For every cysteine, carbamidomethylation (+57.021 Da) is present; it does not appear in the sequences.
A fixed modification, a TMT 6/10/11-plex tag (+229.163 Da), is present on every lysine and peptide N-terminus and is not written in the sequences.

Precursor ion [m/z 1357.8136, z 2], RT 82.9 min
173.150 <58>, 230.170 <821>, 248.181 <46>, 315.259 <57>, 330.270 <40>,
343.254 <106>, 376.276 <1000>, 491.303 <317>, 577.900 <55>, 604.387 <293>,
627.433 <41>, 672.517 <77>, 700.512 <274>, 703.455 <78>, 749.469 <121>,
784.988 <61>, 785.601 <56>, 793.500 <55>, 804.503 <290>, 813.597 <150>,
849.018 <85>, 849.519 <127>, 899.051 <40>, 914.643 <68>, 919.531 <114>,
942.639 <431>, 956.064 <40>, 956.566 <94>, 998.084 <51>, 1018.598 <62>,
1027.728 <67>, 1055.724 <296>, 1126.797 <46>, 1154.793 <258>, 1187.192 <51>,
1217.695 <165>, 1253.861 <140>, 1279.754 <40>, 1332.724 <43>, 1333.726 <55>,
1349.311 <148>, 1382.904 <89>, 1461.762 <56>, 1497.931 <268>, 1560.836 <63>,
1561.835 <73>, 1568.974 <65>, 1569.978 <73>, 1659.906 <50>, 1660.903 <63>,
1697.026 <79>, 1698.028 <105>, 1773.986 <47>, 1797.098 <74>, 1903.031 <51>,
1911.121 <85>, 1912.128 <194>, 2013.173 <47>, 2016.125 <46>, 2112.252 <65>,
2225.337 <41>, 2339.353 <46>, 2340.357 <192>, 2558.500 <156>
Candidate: LKLEIVVEDAQVDTVIDK (very strong, 99%)
Source protein: Nitrogen regulatory protein P-II (glnB, P0A3F4)
Residues: 59-76
Taxon: Synechococcus elongatus
Stretches of unproven order: none
Fragment matches: y1 = 376.276, cleaved tag = 230.170, b4 = 942.639, y2 = 491.303, b5 = 1055.724, y3 = 604.387, y5 = 804.503, b2 = 700.512, b9 = 1497.931, b6 = 1154.793, y9 = 1217.695, b3 = 813.597, precursor-NH3²⁺ = 1349.311, b7 = 1253.861, b11²⁺ M+1 = 849.519, b9²⁺ = 749.469, y6 = 919.531, b1 = 343.254, b11 M+1 = 1698.028, b8 = 1382.904, b11²⁺ = 849.018, b13 = 1911.121, b11 = 1697.026, y4 = 703.455, a2 = 672.517, y12 M+1 = 1561.835, b10 M+1 = 1569.978, a4 = 914.643, a5 = 1027.728, b10 = 1568.974, y12 = 1560.836, y13 M+1 = 1660.903, y7 = 1018.598, b10²⁺ = 784.988, a1 = 315.259, y11 = 1461.762, a3 = 785.601, y10 M+1 = 1333.726, b14-NH3²⁺ = 998.084, y13 = 1659.906, a6 = 1126.797, b17 = 2339.353, y10 = 1332.724, b13²⁺ = 956.064

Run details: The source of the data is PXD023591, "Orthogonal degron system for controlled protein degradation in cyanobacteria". Origin (species): Synechococcus elongatus PCC 7942 = FACHB-805. Sample conditions: strain: PCC 7942; method: TMT labelling, nanoLC-MS/MS Q Exactive HF-X, HCD DDA; mixed conditions: uninduced, 2 h induced, 4 h induced degron system (3 replicates each). The digest was prepared with trypsin.